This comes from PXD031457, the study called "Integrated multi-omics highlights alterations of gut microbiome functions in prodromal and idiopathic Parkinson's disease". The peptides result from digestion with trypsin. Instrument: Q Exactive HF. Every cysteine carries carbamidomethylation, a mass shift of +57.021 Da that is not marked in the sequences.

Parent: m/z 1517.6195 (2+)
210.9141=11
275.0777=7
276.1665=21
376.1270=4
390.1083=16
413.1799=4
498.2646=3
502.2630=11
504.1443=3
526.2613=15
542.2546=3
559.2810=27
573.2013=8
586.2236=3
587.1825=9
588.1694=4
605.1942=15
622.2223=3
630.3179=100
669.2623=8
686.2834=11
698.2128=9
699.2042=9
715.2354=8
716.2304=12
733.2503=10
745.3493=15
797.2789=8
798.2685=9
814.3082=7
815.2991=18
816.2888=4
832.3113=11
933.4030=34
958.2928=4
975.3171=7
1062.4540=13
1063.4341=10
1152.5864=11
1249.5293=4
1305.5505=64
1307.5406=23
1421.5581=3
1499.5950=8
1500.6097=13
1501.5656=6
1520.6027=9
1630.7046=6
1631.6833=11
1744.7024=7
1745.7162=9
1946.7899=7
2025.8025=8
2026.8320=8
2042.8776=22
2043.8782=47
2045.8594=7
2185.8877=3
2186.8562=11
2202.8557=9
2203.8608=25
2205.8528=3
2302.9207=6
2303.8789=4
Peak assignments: {"276.1665": "y2 +TR", "502.2630": "y4 +PE", "559.2810": "y5 +G", "630.3179": "y6 +A", "745.3493": "y7 +D", "933.4030": "y9 +GM", "1062.4540": "y10 +E", "1305.5505": "y12 +GW", "1630.7046": "y15 +IPD", "2042.8776": "y19", "390.1083": "b3 +NDC", "504.1443": "b4 +N", "605.1942": "b5 +T", "733.2503": "b6 +Q", "832.3113": "b7 +V", "542.2546": "y5-NH3", "2185.8877": "y20-NH3", "587.1825": "b5-H2O", "588.1694": "b5-NH3", "715.2354": "b6-H2O", "716.2304": "b6-NH3", "814.3082": "b7-H2O", "815.2991": "b7-NH3", "975.3171": "b8-NH3", "1499.5950": "b13-H2O", "1500.6097": "b13-NH3", "275.0777": "internal CN", "376.1270": "internal CNT", "526.2613": "internal PSNNI", "2043.8782": "y19 13C"}
Ranking: {"NDCNTQVCPSNNIPDGWEGMDAGPETR": 0.99}
Modifications: only the fixed ones
Chemical formula: C121H184N38O48S3
Monoisotopic mass: 3033.2287 Da
Explained intensity: 66%
Bonds covered: 15 of 26
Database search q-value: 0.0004
Observed mass: 3033.224 Da
Residues whose order the peaks leave open: N1-C3, P9-N12, I13-D15, G16-W17, G19-M20, P24-E25, T26-R27